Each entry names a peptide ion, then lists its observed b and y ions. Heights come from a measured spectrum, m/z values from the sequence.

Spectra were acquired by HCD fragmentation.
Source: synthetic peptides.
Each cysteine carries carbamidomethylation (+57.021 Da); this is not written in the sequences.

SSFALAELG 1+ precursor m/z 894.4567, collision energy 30
189.123[9] y2 / 322.140[76] b3 / 393.177[100] b4 /
506.261[39] b5 / 577.298[42] b6 / 706.341[21] b7

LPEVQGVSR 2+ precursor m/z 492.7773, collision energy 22
211.144[6] b2 / 262.151[2] y2 / 340.187[6] b3 /
418.241[8] y4 / 436.235[100] y8^2 / 439.255[4] b4 /
546.299[12] y5 / 567.314[4] b5 / 645.368[8] y6 /
774.410[14] y7 / 871.463[6] y8

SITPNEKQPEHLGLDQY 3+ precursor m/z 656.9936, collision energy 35
182.081[85] y1 / 201.123[100] b2 / 302.171[29] b3 /
310.140[6] y2 / 399.224[10] b4 / 631.312[23] b11^2 /
664.336[7] y11^2 / 687.854[4] b12^2 / 708.356[8] y6 /
716.365[5] b13^2 / 785.878[6] y13^2 / 830.420[9] b15^2 /
834.405[10] y14^2 / 845.415[7] y7 / 884.929[11] y15^2 /
898.463[7] b8 / 1071.510[17] y9 / 1124.558[4] b10 /
1261.617[10] b11

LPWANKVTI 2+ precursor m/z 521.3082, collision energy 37
132.102[37] y1 / 211.144[37] b2 / 233.150[100] y2 /
397.223[13] b3 / 455.761[6] b8^2 / 460.313[17] y4 /
464.766[55] y8^2 / 468.261[11] b4 / 574.356[16] y5 /
582.303[31] b5 / 645.393[47] y6 / 710.398[15] b6 /
809.467[6] b7 / 831.472[44] y7 / 928.525[8] y8

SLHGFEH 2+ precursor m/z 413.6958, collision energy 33
156.077[100] y1 / 201.123[4] b2 / 285.119[15] y2 /
313.638[88] y5^2 / 336.161[2] b6^2 / 338.182[12] b3 /
370.180[4] y6^2 / 395.204[6] b4 / 432.188[9] y3 /
489.209[52] y4 / 542.272[4] b5 / 626.268[24] y5

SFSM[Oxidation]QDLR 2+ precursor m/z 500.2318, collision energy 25
175.119[9] y1 / 235.108[45] b2 / 288.203[41] y2 /
322.140[8] b3 / 339.666[5] y5^2 / 383.182[57] y6^2 /
403.230[9] y3 / 456.716[17] y7^2 / 469.175[2] b4 /
531.289[24] y4 / 678.324[15] y5 / 712.261[3] b6 /
765.356[100] y6

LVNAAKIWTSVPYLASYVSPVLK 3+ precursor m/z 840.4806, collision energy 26
147.113[6] y1 / 213.160[14] b2 / 260.197[11] y2 /
327.203[5] b3 / 359.265[2] y3 / 398.240[6] b4 /
456.318[48] y4 / 469.277[10] b5 / 499.295[2] b9^2 /
542.811[3] b10^2 / 543.350[38] y5 / 592.345[7] b11^2 /
597.372[5] b6 / 640.872[9] b12^2 / 642.419[49] y6 /
668.879[100] y12^2 / 710.456[13] b7 / 718.413[4] y13^2 /
722.403[7] b13^2 / 778.945[8] b14^2 / 805.482[36] y7 /
814.464[8] b15^2 / 857.980[2] b16^2 / 892.514[85] y8 /
896.535[10] b8 / 963.551[83] y9 / 997.583[11] b9 /
1026.082[2] y18^2 / 1032.562[2] b19^2 / 1076.635[31] y10 /
1084.615[21] b10 / 1154.141[3] y21^2 / 1183.683[83] b11 /
1239.698[14] y11 / 1336.751[91] y12 / 1443.799[5] b13

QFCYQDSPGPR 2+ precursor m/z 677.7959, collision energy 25
175.119[4] y1 / 272.172[7] y2 / 276.134[39] b2 /
329.193[11] y3 / 426.246[89] y4 / 436.165[25] b3 /
460.217[11] y8^2 / 513.278[100] y5 / 540.232[39] y9^2 /
599.228[11] b4 / 613.767[11] y10^2 / 628.305[100] y6 /
756.363[93] y7 / 842.314[4] b6 / 919.427[82] y8 /
1079.458[75] y9 / 1226.526[4] y10

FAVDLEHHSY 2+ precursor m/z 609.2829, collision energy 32
182.081[8] y1 / 219.113[100] b2 / 269.113[10] y2 /
318.181[6] b3 / 393.182[6] y6^2 / 406.172[33] y3 /
433.208[9] b4 / 450.696[12] y7^2 / 500.230[24] y8^2 /
518.746[2] b9^2 / 535.749[15] y9^2 / 543.231[29] y4 /
672.274[15] y5 / 785.358[24] y6 / 812.394[3] b7 /
900.385[68] y7 / 949.453[3] b8 / 999.453[48] y8 /
1070.490[18] y9

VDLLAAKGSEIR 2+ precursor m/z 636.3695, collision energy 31
175.119[15] y1 / 215.103[24] b2 / 288.203[57] y2 /
328.187[100] b3 / 345.201[4] y6^2 / 380.719[6] y7^2 /
416.238[32] y8^2 / 417.246[2] y3 / 441.271[17] b4 /
472.780[44] y9^2 / 504.278[7] y4 / 512.308[15] b5 /
529.322[89] y10^2 / 561.299[77] y5 / 583.345[10] b6 /
586.835[34] y11^2 / 689.394[48] y6 / 711.440[2] b7 /
760.431[67] y7 / 768.461[2] b8 / 831.468[91] y8 /
944.552[22] y9 / 984.536[8] b10 / 1057.636[5] y10 /
1097.620[1] b11 / 1172.663[2] y11

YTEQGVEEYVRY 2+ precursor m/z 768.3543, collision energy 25
265.118[24] b2 / 338.182[17] y2 / 394.161[5] b3 /
437.251[11] y3 / 522.219[17] b4 / 600.314[22] y4 /
636.299[15] y10^2 / 677.817[17] b11^2 / 678.309[16] b6 /
686.823[6] y11^2 / 729.357[28] y5 / 858.399[75] y6 /
957.468[21] y7 / 1014.489[100] y8 / 1142.548[44] y9 /
1271.590[31] y10 / 1372.638[8] y11